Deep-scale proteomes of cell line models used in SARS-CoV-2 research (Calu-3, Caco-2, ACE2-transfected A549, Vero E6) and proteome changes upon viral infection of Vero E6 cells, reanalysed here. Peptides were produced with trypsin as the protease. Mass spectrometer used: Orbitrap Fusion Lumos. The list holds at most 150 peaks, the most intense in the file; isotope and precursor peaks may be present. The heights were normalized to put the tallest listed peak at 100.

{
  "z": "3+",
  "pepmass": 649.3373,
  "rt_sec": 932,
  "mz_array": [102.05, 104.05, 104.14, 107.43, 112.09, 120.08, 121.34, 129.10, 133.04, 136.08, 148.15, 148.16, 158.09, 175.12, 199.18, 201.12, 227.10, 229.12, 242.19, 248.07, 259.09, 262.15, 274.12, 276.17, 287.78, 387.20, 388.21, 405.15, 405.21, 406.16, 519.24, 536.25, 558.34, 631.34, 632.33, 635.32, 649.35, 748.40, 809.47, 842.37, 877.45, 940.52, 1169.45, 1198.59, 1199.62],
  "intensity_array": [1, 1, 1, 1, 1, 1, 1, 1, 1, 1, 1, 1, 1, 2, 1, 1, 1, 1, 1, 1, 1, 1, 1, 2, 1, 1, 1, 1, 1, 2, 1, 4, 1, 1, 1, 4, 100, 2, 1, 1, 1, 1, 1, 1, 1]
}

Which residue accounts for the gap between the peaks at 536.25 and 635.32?
The residue mass of valine (V) is 99.07, which matches the gap of 99.07.

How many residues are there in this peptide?
16 residues.

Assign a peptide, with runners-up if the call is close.
DILKPEIMEEIVMETR (confidence 0.99)

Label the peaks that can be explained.
imm(E) (102.05), imm(M) (104.05), imm(R-17) (112.09), y1-17 (158.09), y1 (175.12), a2 (201.12), internal-PE (227.10), b2 (229.12), internal-LK (242.19), internal-EE (259.09), y2 (276.17), y3 (405.21), y4 (536.25), y5 (635.32), y6 (748.40), b7 (809.47), y7 (877.45), b8 (940.52), b10 (1198.59)

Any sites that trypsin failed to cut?
None.

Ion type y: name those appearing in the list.
y1, y2, y3, y4, y5, y6 and y7.

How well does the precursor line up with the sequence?
By calculation the m/z is 649.3373, which means an error of 0.0 ppm.